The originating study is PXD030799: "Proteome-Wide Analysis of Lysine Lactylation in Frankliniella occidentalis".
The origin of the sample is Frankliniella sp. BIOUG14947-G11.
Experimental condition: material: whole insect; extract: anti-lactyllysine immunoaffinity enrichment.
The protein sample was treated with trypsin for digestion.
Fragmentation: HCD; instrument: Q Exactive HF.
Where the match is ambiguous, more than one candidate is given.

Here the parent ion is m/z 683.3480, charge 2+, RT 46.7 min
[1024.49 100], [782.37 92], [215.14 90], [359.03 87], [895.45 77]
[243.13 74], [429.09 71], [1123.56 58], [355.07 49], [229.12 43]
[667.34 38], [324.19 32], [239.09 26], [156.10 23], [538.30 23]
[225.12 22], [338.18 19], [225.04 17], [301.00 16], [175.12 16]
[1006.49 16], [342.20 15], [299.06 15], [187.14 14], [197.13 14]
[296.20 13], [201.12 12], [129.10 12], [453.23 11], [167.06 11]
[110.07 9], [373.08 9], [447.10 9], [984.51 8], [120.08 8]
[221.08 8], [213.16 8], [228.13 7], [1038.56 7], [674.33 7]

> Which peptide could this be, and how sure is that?
ELVELDEK(+72.02)YR (prob. 0.90)

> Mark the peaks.
y1 175.12
int VE-CO 201.12
int LV 213.16
a2 215.14
b2-H2O 225.12
int VE 229.12
b2 243.13
b3-H2O 324.19
y2 338.18
b3 342.20
b4-H2O 453.23
y3 538.30
y4 667.34
y5 782.37
y6 895.45
y7-H2O 1006.49
y7 1024.49
y8 1123.56

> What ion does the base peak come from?
Assignment for m/z 1024.49: y7, i.e. the last 7 residues (ELDEKYR), charge 1+.

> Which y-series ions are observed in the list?
y1, y2, y3, y4, y5, y6, y7 and y8.

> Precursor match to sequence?
Error -0.7 ppm vs. calculated m/z 683.3485.